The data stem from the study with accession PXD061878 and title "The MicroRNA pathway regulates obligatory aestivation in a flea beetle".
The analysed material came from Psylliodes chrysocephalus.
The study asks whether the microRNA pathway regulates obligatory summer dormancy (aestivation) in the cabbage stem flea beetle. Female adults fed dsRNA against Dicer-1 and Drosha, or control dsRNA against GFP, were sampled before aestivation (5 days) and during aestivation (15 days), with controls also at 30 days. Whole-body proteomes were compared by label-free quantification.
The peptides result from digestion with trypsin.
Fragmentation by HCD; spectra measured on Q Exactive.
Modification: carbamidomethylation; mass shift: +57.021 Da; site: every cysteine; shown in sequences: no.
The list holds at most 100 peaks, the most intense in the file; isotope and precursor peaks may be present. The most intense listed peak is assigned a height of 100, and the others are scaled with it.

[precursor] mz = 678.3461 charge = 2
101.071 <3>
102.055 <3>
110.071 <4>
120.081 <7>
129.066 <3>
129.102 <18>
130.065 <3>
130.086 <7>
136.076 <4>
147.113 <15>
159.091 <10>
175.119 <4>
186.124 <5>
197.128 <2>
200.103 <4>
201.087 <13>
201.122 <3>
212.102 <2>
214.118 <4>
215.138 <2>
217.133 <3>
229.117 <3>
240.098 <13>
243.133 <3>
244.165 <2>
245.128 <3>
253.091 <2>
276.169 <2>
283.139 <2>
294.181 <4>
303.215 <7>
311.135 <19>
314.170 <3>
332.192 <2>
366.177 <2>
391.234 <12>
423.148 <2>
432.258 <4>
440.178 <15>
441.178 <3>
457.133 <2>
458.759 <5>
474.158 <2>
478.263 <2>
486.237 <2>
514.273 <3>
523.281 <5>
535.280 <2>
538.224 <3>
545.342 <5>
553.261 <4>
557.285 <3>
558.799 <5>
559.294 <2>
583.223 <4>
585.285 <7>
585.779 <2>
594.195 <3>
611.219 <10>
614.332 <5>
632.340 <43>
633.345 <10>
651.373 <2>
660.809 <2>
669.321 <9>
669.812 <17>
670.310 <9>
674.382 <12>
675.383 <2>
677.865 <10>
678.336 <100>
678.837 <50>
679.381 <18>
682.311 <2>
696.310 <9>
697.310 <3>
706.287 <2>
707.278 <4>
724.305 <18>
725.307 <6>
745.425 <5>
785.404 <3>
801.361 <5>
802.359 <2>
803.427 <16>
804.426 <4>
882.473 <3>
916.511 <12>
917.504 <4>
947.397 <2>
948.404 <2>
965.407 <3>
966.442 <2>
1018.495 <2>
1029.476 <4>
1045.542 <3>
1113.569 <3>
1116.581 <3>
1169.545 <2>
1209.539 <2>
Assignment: [Gln->pyro-Glu]-QQAELEELERK
Posterior probability: 0.99
Could also be: nothing close
Precursor error: +3.5 ppm; Share of listed intensity explained: 27%; Bond coverage: 9 of 10; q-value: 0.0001; Measured neutral mass: 1354.678 Da; Order not fixed by the main ion series: Q1-Q2
Marked peaks:
101.071,imm. Q
102.055,imm. E
129.102,y1-H2O
130.086,y1-NH3
147.113,y1
212.102,a2
240.098,b2
283.139,a3
303.215,y2
311.135,b3
314.170,internal AEL
423.148,b4-NH3
432.258,y3
440.178,b4
441.178,b4 M+1
458.759,y7++
514.273,y8-H2O++
523.281,y8++
545.342,y4
553.261,b5
558.799,y9++
674.382,y5
675.383,y5 M+1
682.311,b6
803.427,y6
804.426,y6 M+1
916.511,y7
1116.581,y9